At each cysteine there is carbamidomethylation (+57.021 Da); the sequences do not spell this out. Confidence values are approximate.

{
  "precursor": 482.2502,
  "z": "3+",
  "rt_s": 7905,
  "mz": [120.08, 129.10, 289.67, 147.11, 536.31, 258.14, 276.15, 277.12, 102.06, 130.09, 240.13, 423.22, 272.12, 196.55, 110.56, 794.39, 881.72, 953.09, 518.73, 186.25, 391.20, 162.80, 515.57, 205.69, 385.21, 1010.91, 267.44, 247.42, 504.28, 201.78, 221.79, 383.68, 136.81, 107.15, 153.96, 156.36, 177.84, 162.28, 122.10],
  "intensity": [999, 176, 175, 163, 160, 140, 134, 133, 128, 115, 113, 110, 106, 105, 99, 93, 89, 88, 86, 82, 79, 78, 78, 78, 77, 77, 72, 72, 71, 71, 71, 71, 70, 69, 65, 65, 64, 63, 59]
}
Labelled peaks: immonium E (102.06); immonium F (120.08); y1-H2O (129.10); y1-NH3 (130.09); y1 (147.11); y2-H2O (258.14); y2 (276.15); int. FE (277.12); b3 (391.20); y3 (423.22); b4 (504.28); y4 (536.31); y6 (794.39)
Likeliest peptide: FKDIFEEIFEK
Probability: 99%
Modifications: none
Molecular formula: C70H101N13O20
Monoisotopic mass: 1443.7286 Da
Error: +0.1 ppm
Share of listed intensity explained: 54%
Bond coverage: 7 of 10
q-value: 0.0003
Protein: isocitrate dehydrogenase (NADP(+)) (IDH2, A0A671WT70)
Order not shown by the fragments: F1-D3

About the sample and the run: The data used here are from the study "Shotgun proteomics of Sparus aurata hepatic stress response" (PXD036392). The sample was sourced from Sparus aurata. Conditions of this sample: material: liver; trial: net handling; time: 45 days. For digestion, trypsin was used. Measured on Q Exactive.